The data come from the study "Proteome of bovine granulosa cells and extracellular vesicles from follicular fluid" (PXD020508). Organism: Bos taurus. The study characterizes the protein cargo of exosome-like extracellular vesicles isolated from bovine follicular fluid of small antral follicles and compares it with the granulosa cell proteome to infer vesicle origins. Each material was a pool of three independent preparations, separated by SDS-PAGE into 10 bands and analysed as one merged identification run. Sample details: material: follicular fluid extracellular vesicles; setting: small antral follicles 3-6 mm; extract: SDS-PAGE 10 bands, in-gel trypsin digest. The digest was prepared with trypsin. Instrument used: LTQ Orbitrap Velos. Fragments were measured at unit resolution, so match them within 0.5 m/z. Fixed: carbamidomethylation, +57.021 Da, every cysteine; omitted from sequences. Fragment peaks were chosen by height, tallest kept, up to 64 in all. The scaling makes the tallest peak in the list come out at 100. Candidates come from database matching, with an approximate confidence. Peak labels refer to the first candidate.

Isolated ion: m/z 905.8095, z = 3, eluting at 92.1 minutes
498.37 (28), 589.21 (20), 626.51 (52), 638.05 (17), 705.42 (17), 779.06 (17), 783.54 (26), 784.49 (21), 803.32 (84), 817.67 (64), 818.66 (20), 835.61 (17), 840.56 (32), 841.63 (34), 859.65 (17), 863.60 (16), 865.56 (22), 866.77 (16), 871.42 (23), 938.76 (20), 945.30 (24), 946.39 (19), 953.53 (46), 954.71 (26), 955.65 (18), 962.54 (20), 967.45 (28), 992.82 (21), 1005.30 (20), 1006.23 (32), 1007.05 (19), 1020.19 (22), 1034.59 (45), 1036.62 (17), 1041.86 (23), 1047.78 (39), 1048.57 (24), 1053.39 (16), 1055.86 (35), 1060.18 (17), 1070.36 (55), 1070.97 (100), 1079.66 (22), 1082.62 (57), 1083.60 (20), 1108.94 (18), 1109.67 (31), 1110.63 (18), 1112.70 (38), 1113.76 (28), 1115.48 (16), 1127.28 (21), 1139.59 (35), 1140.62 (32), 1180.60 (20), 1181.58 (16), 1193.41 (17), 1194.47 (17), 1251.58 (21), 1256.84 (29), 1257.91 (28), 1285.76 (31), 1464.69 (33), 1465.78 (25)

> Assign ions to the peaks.
| m/z | ion |
|---|---|
| 817.67 | y15^2 |
| 1082.62 | b9 |
| 953.53 | b8 |
| 1112.70 | b20^2 |
| 1055.86 | b19^2 |
| 1139.59 | b10 |
| 1464.69 | b13 |
| 840.56 | b7 |
| 1006.23 | b18^2 |
| 1109.67 | y9 or y20^2 |
| 1256.84 | b22^2 |
| 967.45 | y18^2 |
| 498.37 | b4 |
| 954.71 | b8 iso1 |
| 783.54 | b6 |
| 1465.78 | b13 iso1 |
| 1251.58 | y11 |
| 962.54 | y8 |
| 1083.60 | b9 iso1 |
| 589.21 | y5-NH3 |
| 938.76 | y17^2 |
| 1180.60 | y10 |
| 1060.18 | y19^2 |
| 705.42 | y6 |
| 1181.58 | y10 iso1 |

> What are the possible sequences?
{"LIRDVWGIEGPIDAAFTRVNCQGK": "very high, 99%"}

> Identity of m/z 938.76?
The ion observed at m/z 938.76 is y17^2. It represents the last 17 residues (IEGPIDAAFTRVNCQGK), charge 2+.